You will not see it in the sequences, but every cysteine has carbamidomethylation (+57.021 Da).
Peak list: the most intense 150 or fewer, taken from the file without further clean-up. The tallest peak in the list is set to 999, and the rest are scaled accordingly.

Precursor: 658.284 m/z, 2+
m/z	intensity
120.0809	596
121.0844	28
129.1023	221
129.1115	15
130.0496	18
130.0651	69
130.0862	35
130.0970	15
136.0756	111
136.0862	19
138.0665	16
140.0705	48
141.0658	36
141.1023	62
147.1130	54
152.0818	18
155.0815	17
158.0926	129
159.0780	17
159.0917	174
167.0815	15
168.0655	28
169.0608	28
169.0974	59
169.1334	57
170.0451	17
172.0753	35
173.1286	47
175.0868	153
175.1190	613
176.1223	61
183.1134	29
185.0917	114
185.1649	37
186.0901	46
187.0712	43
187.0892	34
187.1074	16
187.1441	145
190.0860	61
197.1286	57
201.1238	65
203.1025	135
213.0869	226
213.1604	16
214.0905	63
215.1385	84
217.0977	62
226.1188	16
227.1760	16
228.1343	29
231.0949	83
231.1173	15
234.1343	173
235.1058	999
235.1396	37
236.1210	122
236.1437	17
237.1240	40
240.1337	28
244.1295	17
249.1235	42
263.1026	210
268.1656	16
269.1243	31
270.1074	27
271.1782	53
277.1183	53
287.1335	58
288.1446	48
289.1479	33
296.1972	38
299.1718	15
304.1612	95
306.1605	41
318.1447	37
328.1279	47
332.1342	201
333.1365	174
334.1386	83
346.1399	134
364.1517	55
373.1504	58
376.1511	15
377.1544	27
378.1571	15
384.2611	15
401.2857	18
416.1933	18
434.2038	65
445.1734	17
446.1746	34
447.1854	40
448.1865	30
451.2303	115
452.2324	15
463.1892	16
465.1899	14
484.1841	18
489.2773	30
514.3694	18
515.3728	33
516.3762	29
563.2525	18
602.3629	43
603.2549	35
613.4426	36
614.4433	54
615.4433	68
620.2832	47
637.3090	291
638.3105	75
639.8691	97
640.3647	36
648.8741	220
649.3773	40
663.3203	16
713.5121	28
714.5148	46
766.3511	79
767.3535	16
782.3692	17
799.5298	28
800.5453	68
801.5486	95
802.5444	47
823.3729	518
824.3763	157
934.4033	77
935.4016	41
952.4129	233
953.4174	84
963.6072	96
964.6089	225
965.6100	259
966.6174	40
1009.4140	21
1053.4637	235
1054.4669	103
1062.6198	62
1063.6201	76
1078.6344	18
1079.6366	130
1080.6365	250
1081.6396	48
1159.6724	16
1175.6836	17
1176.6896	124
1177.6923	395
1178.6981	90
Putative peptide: DFTEGEWFER
Probability: 0.99
Modified residues: none | Backbone bonds with an ion: 8 of 9 | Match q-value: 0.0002 | From protein: Methyltransferase domain-containing protein (TDE_2499, Q73JT6) | Location: 162-171 | Protein's organism: Treponema denticola
Ions assigned: 175.12 y1, 304.16 y2, 451.23 y3, 637.31 y4, 766.35 y5, 823.37 y6, 952.41 y7, 1053.46 y8, 263.10 b2, 364.15 b3, 158.09 y1-NH3, 287.13 y2-NH3, 434.20 y3-NH3, 620.28 y4-NH3, 934.40 y7-H2O, 346.14 b3-H2O, 235.11 a2, 159.08 internal EG-CO, 169.06 internal EG-H2O, 187.07 internal EG, 249.12 internal FT, 277.12 internal FE, 373.15 internal GEW, 120.08 F immonium, 159.09 W immonium, 121.08 F immonium isotope, 176.12 y1 isotope, 452.23 y3 isotope, 638.31 y4 isotope, 767.35 y5 isotope, 824.38 y6 isotope, 935.40 y7-H2O isotope, 953.42 y7 isotope, 1054.47 y8 isotope

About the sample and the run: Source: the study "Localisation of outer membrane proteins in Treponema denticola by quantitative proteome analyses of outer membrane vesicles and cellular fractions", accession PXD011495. Organism of origin: Treponema denticola ATCC 35405. Conditions of this sample: strain: ATCC 35405. Digested with trypsin. The instrument was Q Exactive.